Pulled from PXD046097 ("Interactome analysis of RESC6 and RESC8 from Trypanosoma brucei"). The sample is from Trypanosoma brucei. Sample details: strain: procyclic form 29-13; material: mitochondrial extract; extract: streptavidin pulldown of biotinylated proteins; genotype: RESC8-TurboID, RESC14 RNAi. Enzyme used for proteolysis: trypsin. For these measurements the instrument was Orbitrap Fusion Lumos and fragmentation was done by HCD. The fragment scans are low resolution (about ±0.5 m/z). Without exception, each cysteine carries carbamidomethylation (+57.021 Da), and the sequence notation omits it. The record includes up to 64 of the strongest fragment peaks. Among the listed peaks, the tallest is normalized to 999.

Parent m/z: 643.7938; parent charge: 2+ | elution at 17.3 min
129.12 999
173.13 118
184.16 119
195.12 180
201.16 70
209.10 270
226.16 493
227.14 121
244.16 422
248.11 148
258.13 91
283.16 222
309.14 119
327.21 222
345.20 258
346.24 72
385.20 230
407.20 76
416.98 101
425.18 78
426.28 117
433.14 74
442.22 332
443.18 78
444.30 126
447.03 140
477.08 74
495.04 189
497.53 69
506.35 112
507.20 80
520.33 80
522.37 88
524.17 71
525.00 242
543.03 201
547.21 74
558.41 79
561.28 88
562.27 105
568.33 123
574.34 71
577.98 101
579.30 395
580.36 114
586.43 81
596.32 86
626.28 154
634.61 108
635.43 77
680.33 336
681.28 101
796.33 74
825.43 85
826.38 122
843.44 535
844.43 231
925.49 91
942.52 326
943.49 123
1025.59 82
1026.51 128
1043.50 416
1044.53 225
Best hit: DKTVYTHGHND
How sure: firm
Also possible: nothing close
Modifications: none
Calculated monoisotopic mass: 1285.5687 Da
Error: +3.4 ppm
Explained intensity: 54%
Cleavages seen: 9 of 10
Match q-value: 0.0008
Source protein: Uncharacterized protein (Tb11.01.2920, Q383G5)
Location: 159-169
Taxon: Trypanosoma brucei
Neutral mass: 1285.573 Da
Annotated peaks:
226.16 → b2-H2O
244.16 → b2
248.11 → y2
327.21 → b3-H2O
345.20 → b3
385.20 → y3
425.18 → y4-NH3
426.28 → b4-H2O
442.22 → y4
443.18 → y4 isotope
444.30 → b4
520.33 → b9^2
522.37 → y9^2
561.28 → y5-H2O
562.27 → y5-NH3
579.30 → y5
580.36 → y5 isotope
586.43 → y10^2
680.33 → y6
681.28 → y6 isotope
826.38 → y7-NH3
843.44 → y7
844.43 → y7 isotope
942.52 → y8
943.49 → y8 isotope
1026.51 → y9-NH3
1043.50 → y9
1044.53 → y9 isotope